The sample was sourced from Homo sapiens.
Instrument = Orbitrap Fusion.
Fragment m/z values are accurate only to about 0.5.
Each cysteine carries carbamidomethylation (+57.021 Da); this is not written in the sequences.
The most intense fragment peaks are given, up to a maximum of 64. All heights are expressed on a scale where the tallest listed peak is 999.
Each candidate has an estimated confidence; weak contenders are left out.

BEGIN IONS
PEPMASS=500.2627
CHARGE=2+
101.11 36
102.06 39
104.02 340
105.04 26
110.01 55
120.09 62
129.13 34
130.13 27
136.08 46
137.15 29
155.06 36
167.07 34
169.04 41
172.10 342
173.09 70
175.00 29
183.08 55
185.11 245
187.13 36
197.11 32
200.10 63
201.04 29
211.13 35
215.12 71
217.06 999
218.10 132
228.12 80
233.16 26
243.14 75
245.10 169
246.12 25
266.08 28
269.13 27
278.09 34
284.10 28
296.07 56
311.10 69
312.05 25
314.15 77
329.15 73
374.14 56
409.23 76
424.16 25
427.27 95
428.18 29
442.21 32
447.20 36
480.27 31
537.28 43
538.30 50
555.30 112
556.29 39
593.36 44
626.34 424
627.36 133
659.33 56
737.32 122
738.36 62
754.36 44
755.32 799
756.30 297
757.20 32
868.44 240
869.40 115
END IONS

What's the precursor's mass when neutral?
The value is 998.511 Da, the product of (m/z − 1.00728) and 2.

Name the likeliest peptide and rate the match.
MLEAQLER(+10)
Probability correct: 99%

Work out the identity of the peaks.
185.11	y1
314.15	y2
427.27	y3
555.30	y4
626.34	y5
755.32	y6
868.44	y7
245.10	b2
374.14	b3
167.07	y1-H2O
409.23	y3-H2O
537.28	y4-H2O
538.30	y4-NH3
737.32	y6-H2O
228.12	b2-NH3
217.06	a2
428.18	y3 isotope
627.36	y5 isotope
756.30	y6 isotope
869.40	y7 isotope

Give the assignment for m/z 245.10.
The peak at m/z 245.10 comes from b2, that is, the first 2 residues (ML), charge 1+.